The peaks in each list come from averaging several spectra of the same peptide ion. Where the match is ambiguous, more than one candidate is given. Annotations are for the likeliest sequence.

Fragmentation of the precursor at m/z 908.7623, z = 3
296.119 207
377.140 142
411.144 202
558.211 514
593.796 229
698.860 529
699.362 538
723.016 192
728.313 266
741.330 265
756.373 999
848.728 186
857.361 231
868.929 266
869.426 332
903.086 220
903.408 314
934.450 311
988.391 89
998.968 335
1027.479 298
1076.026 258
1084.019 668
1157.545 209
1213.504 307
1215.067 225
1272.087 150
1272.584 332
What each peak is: 296.119 = y2 +NY; 411.144 = y3 +D; 558.211 = y4 +F; 728.313 = y6 +GI; 857.361 = y7 +E; 988.391 = y8 +M; 1213.504 = y10 +PQ; 593.796 = b12++; 698.860 = b14++ +PI; 756.373 = b15++ +D; 868.929 = b17++ +PQ; 934.450 = b18++ +M; 998.968 = b19++ +E; 1027.479 = b20++ +G; 1084.019 = b21++ +I; 1157.545 = b22++ +F; 1215.067 = b23++ +D; 1272.087 = b24++ +N; 377.140 = int. FDN; 699.362 = b14++ M+1; 869.426 = b17++ M+1; 1272.584 = b24++ M+1
Best candidate: GLVVGLNHHSGDPIDPQMEGIFDNY
Conf.: fairly high
Theoretical neutral mass: 2723.2650 Da | Cleavages seen: 11 of 24 | Stretches of unproven order: G1-D12, P13-I14, P16-Q17

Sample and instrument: Organism of origin: Zea mays. Frag. method: CID.